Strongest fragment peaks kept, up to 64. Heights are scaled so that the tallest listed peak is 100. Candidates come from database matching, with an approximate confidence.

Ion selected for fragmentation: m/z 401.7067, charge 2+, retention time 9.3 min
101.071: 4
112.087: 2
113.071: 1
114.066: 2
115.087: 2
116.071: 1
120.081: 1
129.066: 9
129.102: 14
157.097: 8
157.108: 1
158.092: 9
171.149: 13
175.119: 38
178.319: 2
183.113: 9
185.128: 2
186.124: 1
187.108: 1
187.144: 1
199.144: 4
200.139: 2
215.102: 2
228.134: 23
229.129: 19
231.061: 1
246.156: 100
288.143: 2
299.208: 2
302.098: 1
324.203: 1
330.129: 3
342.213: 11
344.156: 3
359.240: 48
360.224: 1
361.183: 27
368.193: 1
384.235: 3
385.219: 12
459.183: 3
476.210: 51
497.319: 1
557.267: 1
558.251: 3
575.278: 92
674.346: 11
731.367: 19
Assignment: AGVVDDAR
Probability: 0.99
PTMs: none; Elemental formula: C32H55N11O13; Monoisotopic mass: 801.3981 Da; Error: +1.0 ppm; Share of listed intensity explained: 82%; Cleavages seen: 7 of 7; Order not fixed by the main ion series: none
Ion assignments:
175.119  y1
246.156  y2
361.183  y3
476.210  y4
575.278  y5
288.143  y5(2+)
674.346  y6
731.367  y7
129.066  b2
228.134  b3
157.108  y1-H2O
158.092  y1-NH3
229.129  y2-NH3
344.156  y3-NH3
459.183  y4-NH3
558.251  y5-NH3
101.071  a2
200.139  a3
129.102  int(GV-CO)
157.097  int(GV)
171.149  int(VV-CO)
187.108  int(VD-CO)
199.144  int(VV)
215.102  int(VD)
231.061  int(DD)
302.098  int(DDA)
330.129  int(VDD)
112.087  imm. R-NH3

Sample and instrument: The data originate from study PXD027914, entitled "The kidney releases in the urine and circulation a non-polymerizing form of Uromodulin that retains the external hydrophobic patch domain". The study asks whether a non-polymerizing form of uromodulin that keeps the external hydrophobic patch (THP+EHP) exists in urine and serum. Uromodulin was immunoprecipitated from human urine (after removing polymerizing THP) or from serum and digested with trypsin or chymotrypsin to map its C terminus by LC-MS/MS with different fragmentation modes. Sample conditions: organism: Homo sapiens; method: Orbitrap Fusion Lumos, trypsin digest, EThcD. The digestion used trypsin. MS/MS fragmentation: HCD.